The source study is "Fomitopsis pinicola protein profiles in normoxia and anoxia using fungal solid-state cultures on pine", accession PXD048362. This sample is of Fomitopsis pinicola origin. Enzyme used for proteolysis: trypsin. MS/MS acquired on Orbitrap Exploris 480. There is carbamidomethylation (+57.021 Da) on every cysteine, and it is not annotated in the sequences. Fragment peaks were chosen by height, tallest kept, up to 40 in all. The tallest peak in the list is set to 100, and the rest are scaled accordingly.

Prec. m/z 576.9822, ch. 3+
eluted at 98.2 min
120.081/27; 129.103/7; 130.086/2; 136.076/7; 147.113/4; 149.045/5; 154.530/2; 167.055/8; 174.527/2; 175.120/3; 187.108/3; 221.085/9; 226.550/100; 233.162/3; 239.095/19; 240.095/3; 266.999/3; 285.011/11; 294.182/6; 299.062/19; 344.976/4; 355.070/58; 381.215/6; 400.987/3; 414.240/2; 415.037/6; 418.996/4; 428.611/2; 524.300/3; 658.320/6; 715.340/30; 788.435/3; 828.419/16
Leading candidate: VSGVGIAGFILGGGYSFK
ID confidence: 90%
Competing matches: none found
Molecular formula: C82H125N19O22
Theoretical neutral mass: 1727.9247 Da
Precursor mass error: +0.1 ppm
Explained intensity: 30%
Bonds covered: 8 of 17
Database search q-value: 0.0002
From protein: FAD-binding PCMH-type domain-containing protein (FOMPIDRAFT_83615, S8E0Q3)
Location: 156-173
Precursor neutral mass: 1727.925 Da
Peak labels: 120.081 (immonium F), 129.103 (y1-H2O), 130.086 (y1-NH3), 136.076 (immonium Y), 147.113 (y1), 187.108 (b2), 294.182 (y2), 381.215 (y3), 658.320 (y6), 715.340 (y7), 788.435 (b9), 828.419 (y8)